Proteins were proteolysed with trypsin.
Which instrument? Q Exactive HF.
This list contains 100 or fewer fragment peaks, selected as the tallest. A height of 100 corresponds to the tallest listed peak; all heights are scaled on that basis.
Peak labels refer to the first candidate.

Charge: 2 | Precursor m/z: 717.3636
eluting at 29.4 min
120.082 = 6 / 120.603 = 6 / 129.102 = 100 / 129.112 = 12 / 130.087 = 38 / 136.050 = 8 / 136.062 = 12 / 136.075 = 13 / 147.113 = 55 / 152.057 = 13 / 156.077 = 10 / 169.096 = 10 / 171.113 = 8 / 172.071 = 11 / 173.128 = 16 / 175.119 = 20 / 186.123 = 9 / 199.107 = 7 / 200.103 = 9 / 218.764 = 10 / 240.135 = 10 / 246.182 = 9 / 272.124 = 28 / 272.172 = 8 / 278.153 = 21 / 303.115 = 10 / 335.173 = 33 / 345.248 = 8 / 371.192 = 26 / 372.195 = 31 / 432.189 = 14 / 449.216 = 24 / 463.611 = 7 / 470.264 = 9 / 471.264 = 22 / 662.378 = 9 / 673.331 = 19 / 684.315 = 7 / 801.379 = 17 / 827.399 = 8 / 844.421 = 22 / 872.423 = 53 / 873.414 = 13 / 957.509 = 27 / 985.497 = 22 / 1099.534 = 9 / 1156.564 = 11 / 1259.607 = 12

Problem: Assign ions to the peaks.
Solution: 129.10 y1-H2O, 129.11 imm(R), 130.09 y1-NH3, 147.11 y1, 172.07 internal NG, 200.10 internal AQ, 278.15 y2, 335.17 y3, 372.20 b3, 432.19 y4-NH3, 449.22 y4, 673.33 b6, 801.38 b7, 844.42 a8, 872.42 b8, 957.51 a9, 985.50 b9, 1099.53 b10, 1156.56 b11

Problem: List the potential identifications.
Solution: NTRETAQAINGMK
ID confidence: 99%